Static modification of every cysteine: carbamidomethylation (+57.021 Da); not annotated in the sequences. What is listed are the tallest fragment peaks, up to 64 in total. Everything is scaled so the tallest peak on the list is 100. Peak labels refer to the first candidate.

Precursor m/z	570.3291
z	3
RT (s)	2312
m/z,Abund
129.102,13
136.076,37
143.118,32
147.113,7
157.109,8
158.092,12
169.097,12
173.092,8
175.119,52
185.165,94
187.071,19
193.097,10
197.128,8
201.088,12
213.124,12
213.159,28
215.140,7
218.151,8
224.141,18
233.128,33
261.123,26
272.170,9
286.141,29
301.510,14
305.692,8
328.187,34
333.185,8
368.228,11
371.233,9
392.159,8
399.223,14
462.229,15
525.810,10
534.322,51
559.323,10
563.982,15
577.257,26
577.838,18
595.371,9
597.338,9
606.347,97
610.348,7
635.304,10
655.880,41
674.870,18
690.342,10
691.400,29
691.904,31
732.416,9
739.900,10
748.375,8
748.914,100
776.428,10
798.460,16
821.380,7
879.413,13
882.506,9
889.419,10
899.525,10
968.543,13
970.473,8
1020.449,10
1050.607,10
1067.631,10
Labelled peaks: 157.109 (y1-H2O); 158.092 (y1-NH3); 169.097 (int. PA); 173.092 (int. AT); 175.119 (y1); 185.165 (a2); 187.071 (int. DA); 213.159 (b2); 272.170 (y2); 286.141 (int. VDA); 328.187 (b3); 399.223 (b4); 525.810 (y10-NH3++); 534.322 (y10++); 577.838 (y11++); 595.371 (y5-NH3); 597.338 (y12-H2O++); 606.347 (y12++); 655.880 (y13++); 691.400 (y14++); 691.904 (y14++ isotope); 739.900 (y15-H2O++); 748.914 (y15++); 882.506 (y8-NH3); 1050.607 (y10-NH3); 1067.631 (y10)
Proposed peptide: LVDAVGSPATSVALRPR
Confidence in the match: 99%
Modifications: none | Chemical formula: C74H129N23O23 | Monoisotopic mass: 1707.9632 Da | Precursor error: +1.3 ppm | Intensity explained: 60% | Bond coverage: 8 of 16 | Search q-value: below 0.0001 | Observed mass: 1707.965 Da | Residues whose order the peaks leave open: L1-V2, P8-R15

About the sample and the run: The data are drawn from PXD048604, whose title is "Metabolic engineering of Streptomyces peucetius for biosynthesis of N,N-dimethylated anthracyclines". The analysed material came from Streptomyces peucetius subsp. caesius. Enzyme: trypsin. The fragmentation method was HCD, and the measurements were made on Q Exactive HF.